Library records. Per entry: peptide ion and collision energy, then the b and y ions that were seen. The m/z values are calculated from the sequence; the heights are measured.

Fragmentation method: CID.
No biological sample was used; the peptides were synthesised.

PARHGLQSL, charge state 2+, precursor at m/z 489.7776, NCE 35
• 132.1019:1 y1
• 169.0972:12 b2
• 219.1339:59 y2
• 231.6322:2 b4 2+
• 260.1429:11 b5 2+
• 316.6850:100 b6 2+
• 325.1983:206 b3
• 327.6821:2 y6 2+
• 347.1925:36 y3
• 380.7143:1000 b7 2+
• 405.7327:11 y7 2+
• 424.2303:476 b8 2+
• 441.2512:41 y8 2+
• 460.2766:9 y4
• 462.2572:103 b4
• 517.2980:11 y5
• 519.2786:71 b5
• 632.3627:302 b6
• 654.3569:85 y6
• 760.4213:127 b7
• 810.4581:52 y7
• 847.4533:6 b8
• 881.4952:21 y8

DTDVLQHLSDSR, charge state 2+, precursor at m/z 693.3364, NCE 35
• 217.0819:14 b2
• 262.1510:639 y2
• 332.1089:149 b3
• 357.6801:17 y6 2+
• 377.1779:30 y3
• 421.7094:9 y7 2+
• 431.1772:119 b4
• 464.2100:169 y4
• 478.2514:59 y8 2+
• 505.2511:6 b9 2+
• 527.7856:205 y9 2+
• 544.2613:136 b5
• 577.2940:198 y5
• 585.2991:104 y10 2+
• 635.8229:354 y11 2+
• 672.3199:67 b6
• 714.3529:511 y6
• 809.3788:135 b7
• 842.4115:379 y7
• 922.4629:206 b8
• 955.4955:365 y8
• 1009.4949:87 b9
• 1054.5640:22 y9
• 1124.5219:1000 b10
• 1169.5909:24 y10
• 1211.5538:16 b11

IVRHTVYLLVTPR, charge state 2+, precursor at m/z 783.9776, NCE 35
• 272.1717:125 y2
• 369.2609:353 b3
• 373.2194:144 y3
• 431.2633:33 y7 2+
• 435.2532:82 b7 2+
• 472.2878:105 y4
• 491.7953:338 b8 2+
• 506.3198:83 b4
• 531.3213:31 y9 2+
• 548.3373:209 b9 2+
• 585.3719:143 y5
• 597.8715:74 b10 2+
• 599.8508:76 y10 2+
• 607.3674:63 b5
• 648.3953:66 b11 2+
• 677.9013:188 y11 2+
• 698.4559:225 y6
• 706.4359:134 b6
• 727.4355:183 y12 2+
• 861.5193:294 y7
• 869.4992:115 b7
• 960.5877:250 y8
• 982.5833:171 b8
• 1061.6354:461 y9
• 1095.6674:193 b9
• 1194.7357:275 b10
• 1198.6942:1000 y10
• 1295.7834:184 b11
• 1354.7954:3 y11
• 1392.8362:60 b12

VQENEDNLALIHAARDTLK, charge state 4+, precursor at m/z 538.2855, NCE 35
• 181.1259:2 y3 2+
• 211.4624:42 y5 3+
• 228.1343:107 b2
• 235.1414:4 y6 3+
• 238.6394:1 y4 2+
• 260.1969:1 y2
• 304.5068:2 y8 3+
• 316.6899:1 y5 2+
• 342.2014:8 y9 3+
• 352.2085:4 y6 2+
• 357.1768:31 b3
• 361.2445:14 y3
• 379.8961:44 y10 3+
• 387.7271:8 y7 2+
• 403.5752:109 y11 3+
• 441.2699:62 y12 3+
• 456.2565:71 y8 2+
• 471.2198:9 b4
• 476.2715:6 y4
• 479.2842:63 y13 3+
• 512.7985:219 y9 2+
• 560.6407:11 y15 3+
• 569.3406:335 y10 2+
• 597.2991:20 b16 3+
• 598.6550:90 y16 3+
• 600.2624:31 b5
• 604.8591:1000 y11 2+
• 630.9817:32 b17 3+
• 641.6692:235 y17 3+
• 661.4012:143 y12 2+
• 668.6763:13 b18 3+
• 684.3554:97 y18 3+
• 703.4097:4 y6
• 715.2893:38 b6
• 718.4226:126 y13 2+
• 724.3624:3 b13 2+
• 774.4468:4 y7
• 775.9361:23 y14 2+
• 829.3323:166 b7
• 837.9315:2 b15 2+
• 840.4574:28 y15 2+
• 897.4789:12 y16 2+
• 911.5057:2 y8
• 942.4163:29 b8
• 1013.4534:14 b9
• 1126.5375:3 b10

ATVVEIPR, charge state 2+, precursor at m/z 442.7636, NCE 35
• 173.0921:123 b2
• 175.1190:12 y1
• 272.1605:343 b3
• 272.1717:343 y2
• 307.1870:11 y5 2+
• 356.7213:646 y6 2+
• 371.2289:388 b4
• 385.2558:269 y3
• 407.2451:41 y7 2+
• 500.2715:175 b5
• 514.2984:860 y4
• 613.3555:1000 b6
• 613.3668:1000 y5
• 710.4083:8 b7
• 712.4352:487 y6
• 813.4828:4 y7

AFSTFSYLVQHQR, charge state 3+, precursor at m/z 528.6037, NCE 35
• 175.1190:1 y1
• 219.1128:92 b2
• 220.6219:1 y3 2+
• 303.1775:3 y2
• 306.1448:11 b3
• 334.1854:4 y5 2+
• 390.7274:4 y6 2+
• 407.1925:5 b4
• 440.2365:5 y3
• 472.2591:15 y7 2+
• 515.7751:36 y8 2+
• 554.2609:5 b5
• 568.2950:6 y4
• 589.3093:92 y9 2+
• 639.8331:54 y10 2+
• 641.2930:3 b6
• 641.3168:3 b11 2+
• 667.3634:4 y5
• 683.3491:1000 y11 2+
• 705.3461:1 b12 2+
• 756.8834:25 y12 2+
• 780.4475:1 y6
• 804.3563:1 b7
• 917.4404:1 b8
• 943.5108:1 y7
• 1016.5088:1 b9
• 1030.5428:1 y8
• 1144.5674:1 b10

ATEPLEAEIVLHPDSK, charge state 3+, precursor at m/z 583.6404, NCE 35
• 173.0921:14 b2
• 175.0895:2 y3 2+
• 223.6159:1 y4 2+
• 234.1448:40 y2
• 292.1454:3 y5 2+
• 302.1347:23 b3
• 349.1718:4 y3
• 398.2216:11 y7 2+
• 399.1874:2 b4
• 446.2245:22 y4
• 454.7636:14 y8 2+
• 512.2715:8 b5
• 519.2849:31 y9 2+
• 554.8035:83 y10 2+
• 583.2834:2 y5
• 619.3248:23 y11 2+
• 641.3141:5 b6
• 652.3483:9 b12 2+
• 675.8668:20 y12 2+
• 696.3675:31 y6
• 700.8746:8 b13 2+
• 712.3512:12 b7
• 724.3932:1000 y13 2+
• 758.3881:77 b14 2+
• 788.9145:522 y14 2+
• 795.4359:5 y7
• 801.9041:33 b15 2+
• 839.4384:29 y15 2+
• 841.3938:3 b8
• 908.5200:3 y8
• 954.4778:4 b9
• 1037.5626:5 y9
• 1053.5463:5 b10
• 1108.5997:1 y10
• 1166.6304:1 b11
• 1237.6423:1 y11

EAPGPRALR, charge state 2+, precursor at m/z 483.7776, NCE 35
• 175.1190:82 y1
• 201.0870:8 b2
• 258.1743:1 y4 2+
• 288.2030:9 y2
• 298.1397:18 b3
• 304.6612:1 b6 2+
• 306.7007:15 y5 2+
• 335.2114:16 y6 2+
• 340.1797:4 b7 2+
• 359.2401:28 y3
• 396.7218:3 b8 2+
• 419.2563:1000 y8 2+
• 452.2140:5 b5
• 515.3412:2 y4
• 608.3151:9 b6
• 612.3940:7 y5
• 669.4155:11 y6
• 679.3522:9 b7
• 766.4683:18 y7
• 792.4363:98 b8
• 837.5054:1 y8

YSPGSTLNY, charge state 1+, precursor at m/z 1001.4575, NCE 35
• 296.1241:2 y2
• 348.1554:1 b3
• 405.1768:2 b4
• 409.2082:1 y3
• 492.2089:4 b5
• 510.2558:6 y4
• 593.2566:12 b6
• 597.2878:5 y5
• 654.3093:3 y6
• 706.3406:60 b7
• 751.3621:1000 y7
• 820.3835:64 b8
• 838.3941:14 y8

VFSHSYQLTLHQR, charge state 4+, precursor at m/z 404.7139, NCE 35
• 147.4170:3 y3 3+
• 152.0924:1 y2 2+
• 175.1190:9 y1
• 185.1117:3 y4 3+
• 220.6219:30 y3 2+
• 236.1212:12 b4 2+
• 247.1441:62 b2
• 256.4889:1 y6 3+
• 277.1639:10 y4 2+
• 279.6372:5 b5 2+
• 299.1751:2 y7 3+
• 303.1775:16 y2
• 327.6877:14 y5 2+
• 334.1761:3 b3
• 353.5296:14 y8 3+
• 361.1689:8 b6 2+
• 382.5403:32 y9 3+
• 384.2298:37 y6 2+
• 425.1981:7 b7 2+
• 428.2266:101 y10 3+
• 440.2365:67 y3
• 448.2591:38 y7 2+
• 457.2372:664 y11 3+
• 471.2350:5 b4
• 481.2456:1 b12 3+
• 506.2600:1000 y12 3+
• 529.7907:26 y8 2+
• 532.2640:3 b9 2+
• 553.3205:12 y4
• 558.2671:4 b5
• 573.3067:61 y9 2+
• 641.8362:9 y10 2+
• 654.3682:11 y5
• 657.3355:1 b11 2+
• 721.3304:1 b6
• 721.3647:1 b12 2+
• 767.4523:2 y6
• 849.3890:1 b7
• 895.5108:1 y7
• 1063.5208:1 b9

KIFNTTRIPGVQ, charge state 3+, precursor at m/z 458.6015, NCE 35
• 147.0764:33 y1
• 195.1310:2 b3 2+
• 242.1863:6 b2
• 246.1448:7 y2
• 252.1525:2 b4 2+
• 302.6763:7 b5 2+
• 303.1663:6 y3
• 353.2001:21 b6 2+
• 385.7296:18 y7 2+
• 389.2547:5 b3
• 400.2191:36 y4
• 431.2507:21 b7 2+
• 436.2534:50 y8 2+
• 487.7927:126 b8 2+
• 493.2749:7 y9 2+
• 503.2976:6 b4
• 513.3031:7 y5
• 536.3191:10 b9 2+
• 564.8298:370 b10 2+
• 604.3453:6 b5
• 614.3641:1000 b11 2+
• 623.3511:13 y11 2+
• 669.4042:3 y6
• 705.3930:1 b6
• 770.4519:38 y7
• 861.4941:1 b7
• 985.5425:1 y9

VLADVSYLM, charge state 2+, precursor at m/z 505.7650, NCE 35
• 150.0583:255 y1
• 213.1598:63 b2
• 263.1424:443 y2
• 284.1969:56 b3
• 399.2238:111 b4
• 426.2057:227 y3
• 498.2922:831 b5
• 513.2377:406 y4
• 585.3243:240 b6
• 612.3062:113 y5
• 727.3331:16 y6
• 748.3876:388 b7
• 798.3702:77 y7
• 861.4716:1000 b8
• 911.4543:6 y8

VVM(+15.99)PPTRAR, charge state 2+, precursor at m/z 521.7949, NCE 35
• 175.1190:673 y1
• 199.1441:175 b2
• 246.1561:96 y2
• 252.1561:48 y4 2+
• 300.6824:71 y5 2+
• 346.1795:376 b3
• 349.2088:883 y6 2+
• 399.2206:348 b7 2+
• 402.2572:216 y3
• 422.7265:663 y7 2+
• 434.7391:461 b8 2+
• 443.2323:135 b4
• 472.2607:364 y8 2+
• 503.3049:1000 y4
• 540.2850:35 b5
• 600.3576:101 y5
• 641.3327:65 b6
• 697.4104:940 y6
• 797.4338:129 b7
• 844.4458:73 y7
• 868.4709:480 b8
• 943.5142:18 y8